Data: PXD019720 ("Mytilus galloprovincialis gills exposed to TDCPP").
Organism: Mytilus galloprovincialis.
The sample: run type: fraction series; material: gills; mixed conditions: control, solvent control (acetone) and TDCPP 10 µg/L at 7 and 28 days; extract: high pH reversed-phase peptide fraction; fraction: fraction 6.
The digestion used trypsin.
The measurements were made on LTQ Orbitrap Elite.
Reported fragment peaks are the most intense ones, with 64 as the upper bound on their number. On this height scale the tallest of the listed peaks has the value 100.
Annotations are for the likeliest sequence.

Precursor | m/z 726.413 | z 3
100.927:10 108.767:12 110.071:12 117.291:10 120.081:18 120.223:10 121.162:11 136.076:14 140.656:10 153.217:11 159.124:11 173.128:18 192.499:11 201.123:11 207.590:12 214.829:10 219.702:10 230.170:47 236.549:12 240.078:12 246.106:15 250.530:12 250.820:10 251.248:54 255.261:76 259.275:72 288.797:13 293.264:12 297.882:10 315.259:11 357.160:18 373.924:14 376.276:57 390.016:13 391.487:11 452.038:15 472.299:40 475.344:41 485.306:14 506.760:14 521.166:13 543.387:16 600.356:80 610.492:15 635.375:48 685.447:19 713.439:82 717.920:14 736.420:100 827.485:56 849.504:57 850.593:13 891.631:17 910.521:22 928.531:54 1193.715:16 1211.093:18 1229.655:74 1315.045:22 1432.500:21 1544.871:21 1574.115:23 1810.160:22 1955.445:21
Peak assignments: 376.276 -> y1, 475.344 -> y2, 635.375 -> y3, 736.420 -> y4, 849.504 -> y5, 472.299 -> b2, 600.356 -> b3, 713.439 -> b4, 827.485 -> b5, 928.531 -> b6, 1229.655 -> b9, 910.521 -> b6-H2O, 315.259 -> a1, 685.447 -> a4, 173.128 -> int. TV-CO, 201.123 -> int. TV, 230.170 -> tag ion
Possible peptides:
#1 (+229.16)-LEQLNTVSDVLTC(+57.02)VK(+229.16) - confident, 99%
Elemental formula: C89[13C]8H167N21[15N]2O30S
Explained intensity: 50%
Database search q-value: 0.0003
Protein: Enolase 4 (MGAL_10B090922, A0A8B6H7U9)
Organism: Mytilus galloprovincialis
Precursor neutral mass: 2176.217 Da
Order not shown by the fragments: L1-E2, V7-D9